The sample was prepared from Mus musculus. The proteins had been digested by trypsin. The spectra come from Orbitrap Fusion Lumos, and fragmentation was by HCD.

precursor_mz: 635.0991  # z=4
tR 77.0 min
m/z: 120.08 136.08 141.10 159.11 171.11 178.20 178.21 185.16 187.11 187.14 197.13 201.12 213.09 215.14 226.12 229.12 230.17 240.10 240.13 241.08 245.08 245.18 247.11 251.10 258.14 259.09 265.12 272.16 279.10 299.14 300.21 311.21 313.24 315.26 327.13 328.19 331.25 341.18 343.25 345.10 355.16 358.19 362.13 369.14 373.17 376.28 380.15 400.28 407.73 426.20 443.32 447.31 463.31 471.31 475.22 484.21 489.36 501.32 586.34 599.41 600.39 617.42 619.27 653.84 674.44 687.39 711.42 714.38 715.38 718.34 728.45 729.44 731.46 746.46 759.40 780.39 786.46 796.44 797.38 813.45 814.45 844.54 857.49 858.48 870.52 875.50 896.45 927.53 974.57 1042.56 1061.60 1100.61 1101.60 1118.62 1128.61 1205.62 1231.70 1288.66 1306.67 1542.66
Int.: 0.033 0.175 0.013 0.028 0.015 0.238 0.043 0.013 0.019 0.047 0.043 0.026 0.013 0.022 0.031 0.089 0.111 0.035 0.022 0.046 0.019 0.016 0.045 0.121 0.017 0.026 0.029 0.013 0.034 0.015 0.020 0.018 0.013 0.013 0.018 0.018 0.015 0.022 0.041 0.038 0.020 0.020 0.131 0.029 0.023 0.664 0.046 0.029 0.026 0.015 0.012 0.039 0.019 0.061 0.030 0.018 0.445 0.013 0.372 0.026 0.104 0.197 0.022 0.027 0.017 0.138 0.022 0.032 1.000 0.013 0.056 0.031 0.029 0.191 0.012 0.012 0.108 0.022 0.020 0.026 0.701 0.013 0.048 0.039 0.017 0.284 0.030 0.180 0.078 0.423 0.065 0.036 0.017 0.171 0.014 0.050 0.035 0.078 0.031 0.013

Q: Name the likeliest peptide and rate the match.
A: [+229.1629]-LGADEVIDYTLGSVEEQLK[+229.1629], high, 99%

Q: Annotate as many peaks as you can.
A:
y1 376.28
y2 489.36
y2 2+ 245.18
y3 617.42
y4 746.46
y5 875.50
y6 974.57
y7 1061.60
y8 1118.62
y9 1231.70
b1 343.25
b2 400.28
b3 471.31
b4 586.34
b5 715.38
b6 814.45
b7 927.53
b8 1042.56
b9 1205.62
b10 1306.67
y3-H2O 599.41
y3-NH3 600.39
y4-H2O 728.45
y4-NH3 729.44
y5-H2O 857.49
y5-NH3 858.48
y8-H2O 1100.61
y8-NH3 1101.60
b6-H2O 796.44
b10-H2O 1288.66
a1 315.26
a3 443.32
a5 687.39
a6 786.46
internal SV-CO 159.11
internal LG 171.11
internal SV 187.11
internal TL-CO 187.14
internal TL-H2O 197.13
internal EV-CO 201.12
internal TL 215.14
internal EV 229.12
internal LGS-H2O 240.13
internal EE-H2O 241.08
internal DE 245.08
internal YT-H2O 247.11
internal DY-CO 251.10
internal LGS 258.14
internal EE 259.09
internal YT 265.12
internal TLG 272.16
internal DY 279.10
internal VID 328.19
internal DYT-H2O 362.13
internal GSVE 373.17
internal DYT 380.15
immonium Y 136.08
tag ion 230.17